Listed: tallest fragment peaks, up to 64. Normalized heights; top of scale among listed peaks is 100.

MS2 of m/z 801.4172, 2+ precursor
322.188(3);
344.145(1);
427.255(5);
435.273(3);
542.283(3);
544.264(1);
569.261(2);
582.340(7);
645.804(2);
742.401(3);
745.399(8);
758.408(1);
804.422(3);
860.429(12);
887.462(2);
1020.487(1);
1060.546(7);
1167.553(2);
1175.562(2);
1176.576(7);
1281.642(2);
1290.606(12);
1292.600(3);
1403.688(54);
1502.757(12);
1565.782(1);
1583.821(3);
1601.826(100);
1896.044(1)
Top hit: VVLDDK[Lactyl]DYFLFR
Assignment confidence: likely
Neutral mass: 1600.820 Da
Annotation: y2 (322.188); internal LDD (344.145); b4 (427.255); y3 (435.273); b5 (542.283); internal LDDK[Lactyl] (544.264); y4 (582.340); y9 2+ (645.804); b6 (742.401); y5 (745.399); y6 (860.429); b8 (1020.487); y7 (1060.546); b9 (1167.553); y8 (1175.562); y9 (1290.606); y10 (1403.688); y11 (1502.757); precursor (1601.826)

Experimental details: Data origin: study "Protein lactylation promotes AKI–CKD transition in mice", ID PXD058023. The material is from Mus musculus. Sample details: material: kidney. The peptides result from digestion with trypsin. MS instrument: timsTOF Pro. These are deconvoluted peaks, so an ion of higher charge, the precursor included, can appear at its 1+ m/z.